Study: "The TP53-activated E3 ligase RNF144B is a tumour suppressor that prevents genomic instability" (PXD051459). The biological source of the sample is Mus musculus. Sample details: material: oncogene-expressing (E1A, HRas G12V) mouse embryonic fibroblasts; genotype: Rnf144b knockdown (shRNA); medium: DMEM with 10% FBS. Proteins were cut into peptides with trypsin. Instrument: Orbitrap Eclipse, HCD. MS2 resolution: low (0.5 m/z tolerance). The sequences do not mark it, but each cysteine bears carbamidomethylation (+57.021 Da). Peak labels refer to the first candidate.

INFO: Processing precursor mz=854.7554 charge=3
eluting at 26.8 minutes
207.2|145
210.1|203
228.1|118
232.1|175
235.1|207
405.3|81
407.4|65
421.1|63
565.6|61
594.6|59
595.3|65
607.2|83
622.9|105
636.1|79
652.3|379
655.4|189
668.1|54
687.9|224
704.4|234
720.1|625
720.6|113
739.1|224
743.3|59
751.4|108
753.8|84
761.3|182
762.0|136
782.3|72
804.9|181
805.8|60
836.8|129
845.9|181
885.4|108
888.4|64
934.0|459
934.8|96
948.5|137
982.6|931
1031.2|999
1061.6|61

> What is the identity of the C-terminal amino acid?
That is arginine (R).

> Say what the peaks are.
232.1 → y(2)
652.3 → y(6)
751.4 → y(7)
888.4 → y(8)
836.8 → y(15)²⁺
885.4 → y(16)²⁺
934.0 → y(17)²⁺
982.6 → y(18)²⁺
1031.2 → y(19)²⁺
687.9 → y(19)³⁺
720.1 → y(20)³⁺
739.1 → y(21)³⁺
235.1 → b(2)
405.3 → b(4)
607.2 → b(12)²⁺
207.2 → a(2)
655.4 → b(13)²⁺ or y(18)³⁺

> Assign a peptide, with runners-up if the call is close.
{"AYLGPPPPPHQGPPMHHVPGHEGR": 0.99}

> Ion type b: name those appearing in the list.
b2, b4 and b12.

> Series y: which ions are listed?
y2, y6, y7, y8, y15, y16, y17, y18, y19, y20 and y21.

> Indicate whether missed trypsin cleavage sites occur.
None.

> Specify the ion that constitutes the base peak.
The peak at m/z 1031.2 is assigned to y(19)²⁺, which represents the last 19 residues (PPPPHQGPPMHHVPGHEGR), charge 2+.